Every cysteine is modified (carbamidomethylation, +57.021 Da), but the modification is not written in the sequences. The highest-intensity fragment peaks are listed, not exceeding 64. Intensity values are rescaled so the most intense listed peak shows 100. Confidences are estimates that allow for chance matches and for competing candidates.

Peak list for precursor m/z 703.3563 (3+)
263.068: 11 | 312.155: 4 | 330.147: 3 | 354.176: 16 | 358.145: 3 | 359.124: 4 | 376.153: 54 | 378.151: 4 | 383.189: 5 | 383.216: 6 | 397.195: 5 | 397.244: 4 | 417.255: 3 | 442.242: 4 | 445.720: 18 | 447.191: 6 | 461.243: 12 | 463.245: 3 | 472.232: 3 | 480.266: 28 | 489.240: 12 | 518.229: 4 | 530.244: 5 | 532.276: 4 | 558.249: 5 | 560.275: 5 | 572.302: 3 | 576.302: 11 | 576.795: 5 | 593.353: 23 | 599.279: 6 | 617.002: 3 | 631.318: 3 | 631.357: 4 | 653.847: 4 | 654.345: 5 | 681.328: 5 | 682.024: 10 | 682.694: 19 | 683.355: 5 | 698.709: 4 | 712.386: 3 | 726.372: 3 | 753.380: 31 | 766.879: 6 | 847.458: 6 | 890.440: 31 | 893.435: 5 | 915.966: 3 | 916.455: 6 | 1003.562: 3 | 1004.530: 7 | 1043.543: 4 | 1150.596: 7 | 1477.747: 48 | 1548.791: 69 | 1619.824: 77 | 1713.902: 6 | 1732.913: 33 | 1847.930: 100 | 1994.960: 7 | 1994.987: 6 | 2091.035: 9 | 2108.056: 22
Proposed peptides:
- LM[Oxidation]DLAAGNGVFLHCLPAHR, probability 0.99
Error: +0.7 ppm
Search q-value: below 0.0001
Protein match: Ornithine carbamoyltransferase (argF, Q9A653)
Position in protein: 254-272
Species: Caulobacter vibrioides
Ion assignments:
263.068	internal M[Oxidation]D
312.155	b3-CH4SO
358.145	b3-H2O
376.153	b3
383.216	y3
445.720	y7(2+)
447.191	internal M[Oxidation]DLA
461.243	a4
463.245	y4-NH3
480.266	y4
489.240	b4
558.249	internal FLHC
560.275	b5
593.353	y5
631.318	b6
653.847	y11(2+)
654.345	y11(2+)+i
682.024	prec-CH4SO(3+)
753.380	y6
890.440	y7
915.966	y17-NH3(2+)
1150.596	y9
1477.747	y13
1548.791	y14
1619.824	y15
1732.913	y16
1847.930	y17
1994.960	y18
2108.056	prec

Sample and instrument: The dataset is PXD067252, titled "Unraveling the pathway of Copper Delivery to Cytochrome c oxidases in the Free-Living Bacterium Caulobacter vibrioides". Taxon: Caulobacter vibrioides NA1000. Sample details: strain: NA1000; material: whole cells. Proteins were cut into peptides with trypsin. Which instrument? timsTOF Pro.